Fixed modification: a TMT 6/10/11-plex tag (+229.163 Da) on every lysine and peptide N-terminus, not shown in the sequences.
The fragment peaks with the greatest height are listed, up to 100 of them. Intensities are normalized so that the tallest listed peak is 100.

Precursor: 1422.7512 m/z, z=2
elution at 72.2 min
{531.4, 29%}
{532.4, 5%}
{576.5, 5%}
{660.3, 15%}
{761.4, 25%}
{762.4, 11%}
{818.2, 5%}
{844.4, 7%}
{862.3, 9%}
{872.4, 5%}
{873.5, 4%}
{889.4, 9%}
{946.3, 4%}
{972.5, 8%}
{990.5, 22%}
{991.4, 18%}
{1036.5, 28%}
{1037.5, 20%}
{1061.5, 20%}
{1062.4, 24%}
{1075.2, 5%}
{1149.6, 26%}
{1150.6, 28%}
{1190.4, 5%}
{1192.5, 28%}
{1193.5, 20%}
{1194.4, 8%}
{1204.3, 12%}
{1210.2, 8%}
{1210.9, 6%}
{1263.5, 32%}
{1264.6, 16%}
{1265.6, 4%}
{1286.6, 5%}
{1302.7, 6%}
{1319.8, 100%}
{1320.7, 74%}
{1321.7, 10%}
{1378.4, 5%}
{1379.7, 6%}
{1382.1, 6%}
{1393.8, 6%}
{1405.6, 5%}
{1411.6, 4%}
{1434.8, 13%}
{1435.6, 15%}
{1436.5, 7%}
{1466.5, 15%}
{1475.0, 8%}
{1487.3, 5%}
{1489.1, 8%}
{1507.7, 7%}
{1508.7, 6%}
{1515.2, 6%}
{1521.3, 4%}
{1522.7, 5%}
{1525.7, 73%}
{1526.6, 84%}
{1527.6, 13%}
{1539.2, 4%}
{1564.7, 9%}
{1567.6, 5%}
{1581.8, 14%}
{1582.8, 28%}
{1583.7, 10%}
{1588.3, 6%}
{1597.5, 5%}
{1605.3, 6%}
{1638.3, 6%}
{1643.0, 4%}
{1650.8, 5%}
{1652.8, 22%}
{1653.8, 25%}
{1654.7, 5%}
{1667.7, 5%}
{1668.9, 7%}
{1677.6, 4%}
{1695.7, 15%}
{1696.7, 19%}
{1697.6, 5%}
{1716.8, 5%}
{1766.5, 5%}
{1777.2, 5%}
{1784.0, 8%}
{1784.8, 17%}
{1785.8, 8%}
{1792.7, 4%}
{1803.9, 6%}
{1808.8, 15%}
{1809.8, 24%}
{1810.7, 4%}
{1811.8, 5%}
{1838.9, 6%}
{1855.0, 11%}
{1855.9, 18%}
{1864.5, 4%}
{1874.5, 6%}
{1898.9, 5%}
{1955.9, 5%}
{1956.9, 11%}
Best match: SVDETTQAMAFDGIIFQGQSLK (confident)
PTMs: only the fixed ones
Precursor error: +3.4 ppm
Matched intensity: 64%
Bonds covered: 13 of 21
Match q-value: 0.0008
Protein: Splicing factor U2AF 65 kDa subunit (U2AF2, P26368)
Residues: 204-225
Organism: Homo sapiens
Neutral mass: 2843.488 Da
Identified fragments: 1319.8 y10, 1526.6 b12 isotope, 1320.7 y10 isotope, 1525.7 b12, 1263.5 b10, 531.4 b3, 1192.5 b9, 1582.8 b13, 1036.5 y7, 1149.6 y8, 1653.8 y13 isotope, 761.4 b5 or y5, 1652.8 y13, 990.5 b7, 1061.5 b8, 1037.5 y7 isotope, 1193.5 b9 isotope, 1696.7 b14 isotope, 1264.6 b10 isotope, 660.3 b4, 1695.7 b14, 1808.8 b15, 1581.8 y12, 1434.8 y11, 1855.0 y15, 1583.7 b13 isotope, 889.4 y6, 1564.7 b13-H2O, 862.3 b6, 972.5 b7-H2O, 1784.0 y14, 1507.7 b12-H2O, 844.4 b6-H2O, 1302.7 y10-NH3, 532.4 b3 isotope, 872.4 y6-NH3, 1955.9 b16

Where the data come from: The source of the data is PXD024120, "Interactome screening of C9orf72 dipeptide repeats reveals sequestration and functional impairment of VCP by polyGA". The origin of the sample is Homo sapiens. Biotin labelling of BioID2-DPR expressing HEK293T cells, streptavidin bead pull-down, on-bead trypsin digestion, C18 desalting, TMT labelling; 50 cm EASY-spray column, Orbitrap Fusion Lumos, MultiNotch MS3. The proteins underwent trypsin digestion. Fragmentation by CID; spectra measured on Orbitrap Fusion Lumos. Fragment tolerance: 0.5 m/z.